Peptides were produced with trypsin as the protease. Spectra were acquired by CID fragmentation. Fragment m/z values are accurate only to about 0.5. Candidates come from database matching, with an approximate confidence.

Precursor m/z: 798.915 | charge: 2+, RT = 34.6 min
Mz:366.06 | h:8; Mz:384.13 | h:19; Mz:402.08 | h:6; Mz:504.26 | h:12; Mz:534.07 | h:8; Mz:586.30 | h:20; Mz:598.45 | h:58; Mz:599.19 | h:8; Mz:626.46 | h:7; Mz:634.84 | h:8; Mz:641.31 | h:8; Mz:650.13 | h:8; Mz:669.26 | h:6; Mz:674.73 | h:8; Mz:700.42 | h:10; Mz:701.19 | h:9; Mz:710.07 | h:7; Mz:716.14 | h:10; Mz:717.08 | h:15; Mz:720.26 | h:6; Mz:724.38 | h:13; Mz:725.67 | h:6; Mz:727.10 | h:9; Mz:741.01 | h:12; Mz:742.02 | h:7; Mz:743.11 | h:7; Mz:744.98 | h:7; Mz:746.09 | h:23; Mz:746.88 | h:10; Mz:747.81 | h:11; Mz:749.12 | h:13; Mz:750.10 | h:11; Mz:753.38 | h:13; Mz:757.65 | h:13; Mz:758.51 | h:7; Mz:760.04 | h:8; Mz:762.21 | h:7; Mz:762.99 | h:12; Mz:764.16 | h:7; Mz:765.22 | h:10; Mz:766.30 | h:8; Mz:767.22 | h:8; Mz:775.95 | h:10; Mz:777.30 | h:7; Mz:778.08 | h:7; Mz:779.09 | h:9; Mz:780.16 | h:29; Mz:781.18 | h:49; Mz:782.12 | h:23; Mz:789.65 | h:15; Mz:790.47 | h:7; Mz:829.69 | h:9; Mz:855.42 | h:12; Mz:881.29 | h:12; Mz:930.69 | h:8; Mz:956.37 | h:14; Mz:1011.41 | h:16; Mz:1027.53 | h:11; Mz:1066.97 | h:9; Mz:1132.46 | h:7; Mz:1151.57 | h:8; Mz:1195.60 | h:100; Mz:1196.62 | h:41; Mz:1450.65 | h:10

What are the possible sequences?
  ASGSVPAATGPDPQTIK: 99%

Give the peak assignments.
384.13 = b5-H2O | 402.08 = b5 | 586.30 = y5 | 598.45 = y12^2 | 641.31 = b8 | 724.38 = b9-H2O | 855.42 = y8 | 956.37 = y9 | 1011.41 = b12 | 1027.53 = y10 | 1195.60 = y12 | 1196.62 = y12 13C | 1450.65 = b16